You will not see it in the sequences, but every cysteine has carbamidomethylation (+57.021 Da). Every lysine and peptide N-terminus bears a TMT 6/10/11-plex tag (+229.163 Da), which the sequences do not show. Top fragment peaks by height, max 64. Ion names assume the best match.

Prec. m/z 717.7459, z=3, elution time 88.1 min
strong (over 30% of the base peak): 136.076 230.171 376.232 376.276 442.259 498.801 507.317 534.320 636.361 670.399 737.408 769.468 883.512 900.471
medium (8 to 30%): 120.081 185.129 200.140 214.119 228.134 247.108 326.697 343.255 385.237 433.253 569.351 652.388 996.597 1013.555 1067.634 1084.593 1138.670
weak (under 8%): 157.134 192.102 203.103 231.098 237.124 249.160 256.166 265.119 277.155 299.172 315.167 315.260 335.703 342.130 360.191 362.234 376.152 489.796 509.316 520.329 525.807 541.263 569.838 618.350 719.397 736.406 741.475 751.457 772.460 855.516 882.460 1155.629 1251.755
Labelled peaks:
376.276 y1
507.317 y2
636.361 y3
737.408 y4
900.471 y5
1013.555 y6
1084.593 y7
1155.629 y8
343.255 b1
569.351 b3
670.399 b4
769.468 b5
883.512 b6
996.597 b7
1067.634 b8
1138.670 b9
1251.755 b10
618.350 y3-H2O
719.397 y4-H2O
882.460 y5-H2O
652.388 b4-H2O
751.457 b5-H2O
315.260 a1
741.475 a5
855.516 a6
157.134 int(LA-CO)
185.129 int(LA)
200.140 int(NL-CO)
203.103 int(ET-CO)
214.119 int(VN)
228.134 int(NL)
231.098 int(ET)
237.124 int(YT-CO)
247.108 int(YT-H2O)
249.160 int(LY-CO)
256.166 int(LAA)
265.119 int(YT)
277.155 int(LY)
299.172 int(NLA)
315.167 int(TVN)
541.263 int(PETVN)
136.076 imm Y
230.171 tag ion
Call: LPETVNLAALYTEMK, 99%
Calculated mass: 2150.2063 Da
Error: +4.5 ppm
Cleavages seen: 13 of 14
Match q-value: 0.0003
Taxon: Oreochromis niloticus
Measured neutral mass: 2150.216 Da

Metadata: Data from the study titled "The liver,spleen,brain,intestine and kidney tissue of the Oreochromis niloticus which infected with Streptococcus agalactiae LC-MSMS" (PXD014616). Material from Oreochromis niloticus niloticus was analysed. The sample: fraction: 5. Peptides were generated by digestion with trypsin. Acquisition details: instrument Q Exactive, fragmentation HCD.